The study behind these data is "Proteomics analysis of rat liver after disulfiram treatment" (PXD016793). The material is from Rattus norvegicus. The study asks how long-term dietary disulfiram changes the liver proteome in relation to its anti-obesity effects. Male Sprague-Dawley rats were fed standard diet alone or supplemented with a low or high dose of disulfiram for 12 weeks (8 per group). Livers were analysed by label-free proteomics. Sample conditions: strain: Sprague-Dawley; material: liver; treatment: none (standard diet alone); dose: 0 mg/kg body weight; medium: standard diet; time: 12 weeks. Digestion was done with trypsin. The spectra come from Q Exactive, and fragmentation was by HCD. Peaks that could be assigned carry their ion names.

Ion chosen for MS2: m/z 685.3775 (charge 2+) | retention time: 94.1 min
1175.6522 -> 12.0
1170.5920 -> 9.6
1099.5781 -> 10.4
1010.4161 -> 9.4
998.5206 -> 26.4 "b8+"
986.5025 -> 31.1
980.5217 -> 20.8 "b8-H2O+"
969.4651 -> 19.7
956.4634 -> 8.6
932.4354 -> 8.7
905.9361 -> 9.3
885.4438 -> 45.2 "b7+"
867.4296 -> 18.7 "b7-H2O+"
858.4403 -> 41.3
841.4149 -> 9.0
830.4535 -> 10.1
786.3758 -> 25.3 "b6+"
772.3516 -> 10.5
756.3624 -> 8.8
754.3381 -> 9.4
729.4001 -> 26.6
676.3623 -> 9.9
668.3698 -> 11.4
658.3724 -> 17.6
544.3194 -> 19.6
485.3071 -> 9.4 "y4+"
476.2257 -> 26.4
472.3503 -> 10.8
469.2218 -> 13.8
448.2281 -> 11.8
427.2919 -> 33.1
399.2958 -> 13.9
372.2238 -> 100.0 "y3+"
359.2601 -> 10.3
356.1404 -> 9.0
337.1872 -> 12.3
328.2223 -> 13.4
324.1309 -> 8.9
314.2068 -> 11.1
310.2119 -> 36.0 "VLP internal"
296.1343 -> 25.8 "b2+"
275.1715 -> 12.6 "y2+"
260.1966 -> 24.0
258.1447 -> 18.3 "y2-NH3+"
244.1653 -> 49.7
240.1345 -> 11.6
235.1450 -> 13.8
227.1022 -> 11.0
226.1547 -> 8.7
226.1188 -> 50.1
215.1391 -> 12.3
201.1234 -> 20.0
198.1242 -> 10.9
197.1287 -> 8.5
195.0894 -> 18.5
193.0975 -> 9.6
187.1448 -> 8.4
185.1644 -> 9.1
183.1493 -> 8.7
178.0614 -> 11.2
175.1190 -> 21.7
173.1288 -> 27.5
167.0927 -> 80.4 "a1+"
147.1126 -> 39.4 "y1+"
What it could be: {"H(+57.02)TTIFEVLPQK": "fairly confident", "(+57.02)-HTTIFEVLPQK": "doubtful"}
Calculated mass: 1368.7402 Da; Precursor error: +0.2 ppm; Matched intensity: 36%; Residues whose order the peaks leave open: H1-T2, T3-E6